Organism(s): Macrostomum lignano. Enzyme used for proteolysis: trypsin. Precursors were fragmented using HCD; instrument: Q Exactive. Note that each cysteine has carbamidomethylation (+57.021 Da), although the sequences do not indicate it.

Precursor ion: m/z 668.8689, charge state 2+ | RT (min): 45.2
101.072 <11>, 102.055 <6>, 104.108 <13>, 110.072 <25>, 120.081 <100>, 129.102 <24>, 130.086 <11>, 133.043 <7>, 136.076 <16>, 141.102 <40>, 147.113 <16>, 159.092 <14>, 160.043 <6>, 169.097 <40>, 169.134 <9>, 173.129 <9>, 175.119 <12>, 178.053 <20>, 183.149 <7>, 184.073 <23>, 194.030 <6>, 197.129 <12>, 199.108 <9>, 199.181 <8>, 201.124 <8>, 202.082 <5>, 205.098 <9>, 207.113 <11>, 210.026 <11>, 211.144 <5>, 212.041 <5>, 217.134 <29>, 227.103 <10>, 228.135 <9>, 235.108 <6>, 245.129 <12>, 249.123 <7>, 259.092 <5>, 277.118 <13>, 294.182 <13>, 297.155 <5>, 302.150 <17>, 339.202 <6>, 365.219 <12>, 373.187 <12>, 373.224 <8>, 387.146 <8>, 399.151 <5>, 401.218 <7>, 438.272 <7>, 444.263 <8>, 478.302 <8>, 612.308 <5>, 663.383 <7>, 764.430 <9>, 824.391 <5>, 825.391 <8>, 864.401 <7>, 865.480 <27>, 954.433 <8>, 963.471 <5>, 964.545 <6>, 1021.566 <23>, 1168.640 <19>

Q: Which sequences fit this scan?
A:
1) APFGVTTGQLAFK (confidence 99%)

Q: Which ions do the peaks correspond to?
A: 101.07 -> immonium Q, 120.08 -> immonium F, 129.10 -> y1-H2O, 130.09 -> y1-NH3, 141.10 -> a2, 147.11 -> y1, 169.10 -> b2, 173.13 -> internal VT-CO, 201.12 -> internal VT, 205.10 -> internal FG, 217.13 -> internal PF-CO, 245.13 -> internal PF, 294.18 -> y2, 302.15 -> internal PFG, 365.22 -> y3, 373.19 -> b4, 401.22 -> internal PFGV, 478.30 -> y4, 663.38 -> y6, 764.43 -> y7, 865.48 -> y8, 964.55 -> y9, 1021.57 -> y10, 1168.64 -> y11

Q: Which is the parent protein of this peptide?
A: Reverse transcriptase domain-containing protein (A0A1I8GJT8), residues 8367 to 8379 (shared; other genes: 2).

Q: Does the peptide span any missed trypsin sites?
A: None present.

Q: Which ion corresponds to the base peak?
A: Ion: immonium F. m/z: 120.081. Corresponds to the immonium ion of phenylalanine.